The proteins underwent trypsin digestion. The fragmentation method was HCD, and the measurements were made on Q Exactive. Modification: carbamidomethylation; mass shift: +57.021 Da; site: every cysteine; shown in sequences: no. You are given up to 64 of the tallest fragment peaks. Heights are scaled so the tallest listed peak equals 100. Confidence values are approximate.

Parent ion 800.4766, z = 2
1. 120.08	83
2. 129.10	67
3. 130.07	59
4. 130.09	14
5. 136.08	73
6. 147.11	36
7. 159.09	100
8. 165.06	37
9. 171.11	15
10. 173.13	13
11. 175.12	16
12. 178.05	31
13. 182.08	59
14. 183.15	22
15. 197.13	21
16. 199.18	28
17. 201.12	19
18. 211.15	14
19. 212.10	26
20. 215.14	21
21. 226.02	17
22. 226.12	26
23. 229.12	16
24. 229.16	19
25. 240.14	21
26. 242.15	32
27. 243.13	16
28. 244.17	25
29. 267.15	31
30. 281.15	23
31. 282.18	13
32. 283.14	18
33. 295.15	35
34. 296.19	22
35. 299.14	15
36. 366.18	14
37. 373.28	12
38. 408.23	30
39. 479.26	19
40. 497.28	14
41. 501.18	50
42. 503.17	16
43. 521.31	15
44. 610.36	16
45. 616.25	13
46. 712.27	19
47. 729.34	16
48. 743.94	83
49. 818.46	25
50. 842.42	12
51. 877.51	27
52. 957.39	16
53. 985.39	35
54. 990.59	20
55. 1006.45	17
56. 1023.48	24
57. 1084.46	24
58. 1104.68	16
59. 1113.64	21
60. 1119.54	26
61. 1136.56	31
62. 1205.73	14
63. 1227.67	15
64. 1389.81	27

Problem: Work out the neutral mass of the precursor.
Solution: 1598.939 Da, obtained as 2 × (m/z − 1.00728).

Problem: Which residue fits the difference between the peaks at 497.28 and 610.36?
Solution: Between the peaks lies a gap of 113.08, matching leucine or isoleucine (L/I), for which the residue mass is 113.08.

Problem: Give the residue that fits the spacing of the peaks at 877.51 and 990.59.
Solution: They sit 113.08 apart, and that matches leucine or isoleucine (L/I) (residue mass 113.08).

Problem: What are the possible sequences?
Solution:
1. IPGGATLIFEVELIK (0.99)

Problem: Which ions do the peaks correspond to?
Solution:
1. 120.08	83 [imm. F]
2. 129.10	67 [y1-H2O+]
3. 130.07	59 [n/a]
4. 130.09	14 [y1-NH3+]
5. 136.08	73 [n/a]
6. 147.11	36 [y1+]
7. 159.09	100 [n/a]
8. 165.06	37 [n/a]
9. 171.11	15 [n/a]
10. 173.13	13 [n/a]
11. 175.12	16 [n/a]
12. 178.05	31 [n/a]
13. 182.08	59 [n/a]
14. 183.15	22 [a2+]
15. 197.13	21 [n/a]
16. 199.18	28 [n/a]
17. 201.12	19 [n/a]
18. 211.15	14 [b2+]
19. 212.10	26 [int(PGG)]
20. 215.14	21 [n/a]
21. 226.02	17 [n/a]
22. 226.12	26 [n/a]
23. 229.12	16 [n/a]
24. 229.16	19 [n/a]
25. 240.14	21 [n/a]
26. 242.15	32 [n/a]
27. 243.13	16 [n/a]
28. 244.17	25 [n/a]
29. 267.15	31 [n/a]
30. 281.15	23 [n/a]
31. 282.18	13 [n/a]
32. 283.14	18 [int(PGGA)]
33. 295.15	35 [n/a]
34. 296.19	22 [n/a]
35. 299.14	15 [n/a]
36. 366.18	14 [n/a]
37. 373.28	12 [y3+]
38. 408.23	30 [n/a]
39. 479.26	19 [b6-H2O+]
40. 497.28	14 [b6+]
41. 501.18	50 [n/a]
42. 503.17	16 [n/a]
43. 521.31	15 [n/a]
44. 610.36	16 [b7+]
45. 616.25	13 [n/a]
46. 712.27	19 [n/a]
47. 729.34	16 [n/a]
48. 743.94	83 [y14++]
49. 818.46	25 [n/a]
50. 842.42	12 [n/a]
51. 877.51	27 [y7+]
52. 957.39	16 [n/a]
53. 985.39	35 [n/a]
54. 990.59	20 [y8+]
55. 1006.45	17 [n/a]
56. 1023.48	24 [n/a]
57. 1084.46	24 [n/a]
58. 1104.68	16 [n/a]
59. 1113.64	21 [n/a]
60. 1119.54	26 [n/a]
61. 1136.56	31 [n/a]
62. 1205.73	14 [n/a]
63. 1227.67	15 [b12+]
64. 1389.81	27 [y13+]

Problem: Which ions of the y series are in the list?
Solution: y1, y3, y7, y8, y13 and y14.